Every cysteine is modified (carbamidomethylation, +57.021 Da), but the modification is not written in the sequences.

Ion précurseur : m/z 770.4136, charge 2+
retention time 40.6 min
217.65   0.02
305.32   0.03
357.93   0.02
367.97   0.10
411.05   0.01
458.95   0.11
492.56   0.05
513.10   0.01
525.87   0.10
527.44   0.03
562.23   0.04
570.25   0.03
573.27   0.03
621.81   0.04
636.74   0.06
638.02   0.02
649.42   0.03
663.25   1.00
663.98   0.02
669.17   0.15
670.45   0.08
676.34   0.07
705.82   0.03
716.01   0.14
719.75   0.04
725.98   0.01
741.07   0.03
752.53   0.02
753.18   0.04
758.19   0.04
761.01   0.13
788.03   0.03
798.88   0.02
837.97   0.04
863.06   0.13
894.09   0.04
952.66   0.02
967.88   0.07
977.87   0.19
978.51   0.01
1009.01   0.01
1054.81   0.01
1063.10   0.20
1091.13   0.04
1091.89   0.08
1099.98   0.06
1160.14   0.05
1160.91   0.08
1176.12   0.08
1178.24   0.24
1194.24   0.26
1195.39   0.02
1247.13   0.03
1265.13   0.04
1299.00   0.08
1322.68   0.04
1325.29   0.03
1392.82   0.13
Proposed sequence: TIFSLDM[+15.9949]GSLIAGAK
Certainty: 0.99
Modifications: oxidation on M7
Formula: C68H114N16O22S
Matched intensity: 55%
Bond coverage: 8 of 14
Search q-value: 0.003
Measured neutral mass: 1538.813 Da
Stretches of unproven order: D6-M7, G8-L10, A12-K15
Fragment ions:
- 458.95: y5
- 562.23: b5
- 663.25: y13++
- 716.01: y8
- 719.75: y14++
- 761.01: precursor-H2O++
- 863.06: y9 or b8-H2O
- 1063.10: b10-H2O
- 1091.13: y11
- 1160.14: y12-H2O
- 1176.12: b11-H2O
- 1178.24: y12
- 1194.24: b11
- 1195.39: b11 iso1
- 1325.29: y13

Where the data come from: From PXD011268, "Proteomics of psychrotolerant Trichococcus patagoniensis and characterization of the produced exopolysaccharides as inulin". In terms of species, the sample is from Trichococcus patagoniensis. Conditions of this sample: strain: DSM 18806T; material: cells; treatment: growth at 0 °C; extract: French press lysate, in-gel tryptic digest; fraction: gel slice a. Protease: trypsin. Peptides were fragmented with CID and the spectra were recorded on LTQ Orbitrap. Fragment m/z values are accurate only to about 0.5.